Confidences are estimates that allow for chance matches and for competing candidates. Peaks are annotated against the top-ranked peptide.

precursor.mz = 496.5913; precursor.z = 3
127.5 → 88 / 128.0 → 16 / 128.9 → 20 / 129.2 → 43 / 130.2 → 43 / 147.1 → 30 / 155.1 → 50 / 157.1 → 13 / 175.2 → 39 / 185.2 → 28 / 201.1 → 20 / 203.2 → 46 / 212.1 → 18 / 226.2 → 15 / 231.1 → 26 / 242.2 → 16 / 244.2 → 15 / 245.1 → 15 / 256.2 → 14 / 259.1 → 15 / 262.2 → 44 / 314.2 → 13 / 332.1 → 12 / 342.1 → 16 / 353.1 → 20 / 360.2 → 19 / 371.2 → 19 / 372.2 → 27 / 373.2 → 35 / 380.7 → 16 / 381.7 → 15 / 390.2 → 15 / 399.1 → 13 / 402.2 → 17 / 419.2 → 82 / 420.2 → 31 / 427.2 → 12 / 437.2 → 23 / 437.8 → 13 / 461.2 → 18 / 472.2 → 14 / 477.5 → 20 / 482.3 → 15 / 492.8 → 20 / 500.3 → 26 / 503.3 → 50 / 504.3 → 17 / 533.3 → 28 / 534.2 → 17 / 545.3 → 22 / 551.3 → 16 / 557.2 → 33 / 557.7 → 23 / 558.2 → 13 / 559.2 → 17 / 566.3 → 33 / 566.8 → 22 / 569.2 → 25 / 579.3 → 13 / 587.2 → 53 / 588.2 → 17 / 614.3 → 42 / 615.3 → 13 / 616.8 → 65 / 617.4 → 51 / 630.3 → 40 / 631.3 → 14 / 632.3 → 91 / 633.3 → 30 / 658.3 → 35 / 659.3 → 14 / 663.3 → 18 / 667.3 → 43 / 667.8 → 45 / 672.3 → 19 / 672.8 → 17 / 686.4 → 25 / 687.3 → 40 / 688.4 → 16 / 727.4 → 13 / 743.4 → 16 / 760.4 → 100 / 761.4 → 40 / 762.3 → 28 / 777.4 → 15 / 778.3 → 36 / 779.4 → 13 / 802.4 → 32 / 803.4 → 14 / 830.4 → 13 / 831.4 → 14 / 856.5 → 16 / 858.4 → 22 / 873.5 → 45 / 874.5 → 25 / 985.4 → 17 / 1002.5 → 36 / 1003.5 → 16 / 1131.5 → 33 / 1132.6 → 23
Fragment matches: 147.1 [y1+ +K]; 262.2 [y2+ +D]; 390.2 [y3+ +Q]; 503.3 [y4+ +L]; 632.3 [y5+ +E]; 760.4 [y6+ +K]; 380.7 [y6++]; 873.5 [y7+ +L]; 437.2 [y7++]; 1002.5 [y8+ +E]; 1131.5 [y9+ +E]; 566.3 [y9++]; 616.8 [y10++ +T]; 667.8 [y11++ +T]; 155.1 [b2+ +GP]; 256.2 [b3+ +T]; 856.5 [b8+]; 985.4 [b9+ +E]; 244.2 [y2-H2O+]; 245.1 [y2-NH3+]; 614.3 [b11++ or y5-H2O+]; 504.3 [y4+ isotope]; 633.3 [y5+ isotope]; 761.4 [y6+ isotope]; 874.5 [y7+ isotope]; 1003.5 [y8+ isotope]; 1132.6 [y9+ isotope]
Call: GPTTEELKELQDK, 99%
PTMs: none; Calculated mass: 1486.7515 Da; Share of listed intensity explained: 35%; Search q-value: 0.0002; Protein: FeMo cofactor biosynthesis protein NifB (Tery_4133, Q10X83); Residues whose order the peaks leave open: G1-P2

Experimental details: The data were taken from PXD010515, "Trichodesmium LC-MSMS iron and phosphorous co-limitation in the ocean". This sample is of Trichodesmium erythraeum IMS101 origin. Conditions of this sample: strain: IMS101. Digest: trypsin. The mass spectrometer used for acquisition was Orbitrap Fusion. Fragment masses are of low resolution, good to about 0.5 m/z.